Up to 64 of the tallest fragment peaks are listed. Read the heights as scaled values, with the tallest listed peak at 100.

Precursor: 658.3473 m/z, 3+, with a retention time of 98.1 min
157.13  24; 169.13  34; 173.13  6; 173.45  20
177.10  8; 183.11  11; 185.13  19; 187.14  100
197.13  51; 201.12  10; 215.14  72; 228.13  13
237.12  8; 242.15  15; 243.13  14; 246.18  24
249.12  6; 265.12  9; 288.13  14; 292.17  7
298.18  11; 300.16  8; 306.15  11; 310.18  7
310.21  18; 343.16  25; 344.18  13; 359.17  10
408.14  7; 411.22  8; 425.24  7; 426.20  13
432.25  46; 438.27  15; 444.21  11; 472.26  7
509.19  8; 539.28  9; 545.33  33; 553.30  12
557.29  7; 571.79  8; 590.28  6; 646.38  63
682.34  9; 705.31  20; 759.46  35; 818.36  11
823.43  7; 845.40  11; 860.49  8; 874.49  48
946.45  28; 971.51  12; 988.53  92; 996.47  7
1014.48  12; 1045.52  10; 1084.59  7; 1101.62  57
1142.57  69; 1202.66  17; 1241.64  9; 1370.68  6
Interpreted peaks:
m/z 438.27: y3
m/z 553.30: y4
m/z 682.34: y5
m/z 845.40: y6
m/z 946.45: y7
m/z 1045.52: y8
m/z 1142.57: y9
m/z 571.79: y9++
m/z 1241.64: y10
m/z 1370.68: y11
m/z 185.13: b2
m/z 242.15: b3
m/z 472.26: b5-H2O
m/z 157.13: a2
Best match: IAGFTLEVPVTYEDYKK
Reliability: high
Mods: none | Formula: C93H141N19O28 | Precursor mass error: +0.4 ppm | Stretches of unproven order: I1-A2, F4-L6, Y15-K17
Probably co-isolated: LTLNDLTLGEVK/2 at m/z 658.38, with b2 215.14, y2 246.18, y4 432.25, y5 545.33, b5 557.29, y6 646.38, y7 759.46, y8 874.49, y9 988.53, y10 1101.62, y11 1202.66

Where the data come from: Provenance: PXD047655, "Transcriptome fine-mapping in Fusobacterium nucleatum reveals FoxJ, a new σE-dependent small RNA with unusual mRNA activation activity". Species sampled: Fusobacterium nucleatum subsp. nucleatum ATCC 23726. Gel band excision with in-gel trypsin digestion, or reduction/alkylation, acetone precipitation, Lys-C/trypsin digestion of total protein; nanoLC-MS/MS on Orbitrap Fusion ETD with EASY-nLC 1000; MaxQuant label-free quantification. The sample: strain: ATCC 23726; material: cells; genome: NZ_CP028109.1. The digesting enzyme was trypsin. Instrument: Orbitrap Fusion, HCD.